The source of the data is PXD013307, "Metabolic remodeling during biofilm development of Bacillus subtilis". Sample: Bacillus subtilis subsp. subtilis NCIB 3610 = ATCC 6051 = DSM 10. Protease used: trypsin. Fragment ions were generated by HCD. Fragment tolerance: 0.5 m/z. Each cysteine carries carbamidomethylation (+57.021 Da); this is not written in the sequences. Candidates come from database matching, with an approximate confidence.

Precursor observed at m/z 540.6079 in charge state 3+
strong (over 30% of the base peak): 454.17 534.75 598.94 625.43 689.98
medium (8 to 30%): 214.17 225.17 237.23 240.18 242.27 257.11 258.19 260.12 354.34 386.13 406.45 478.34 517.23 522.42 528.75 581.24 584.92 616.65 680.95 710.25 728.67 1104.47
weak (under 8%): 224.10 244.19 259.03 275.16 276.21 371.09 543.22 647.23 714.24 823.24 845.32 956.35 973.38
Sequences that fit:
#1 QIESERTELQMQK, probability 99%
PTMs: none
Theoretical neutral mass: 1618.7985 Da
Precursor error: +2.1 ppm
Intensity explained: 39%
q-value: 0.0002
Source protein: Putative efflux system component YknX (yknX, O31710)
Residues: 146-158
Neutral mass: 1618.802 Da
Peak identities:
  275.16 y2+ +QK
  406.45 y3+ +M
  625.43 y10++
  689.98 y11++ +E
  242.27 b2+ +QI
  258.19 y2-NH3+
  616.65 y10-H2O++
  225.17 b2-NH3+
  354.34 b3-NH3+
  478.34 b8-H2O++
  598.94 b10-H2O++
  728.67 b12-H2O++
  517.23 y8++ or y4-NH3+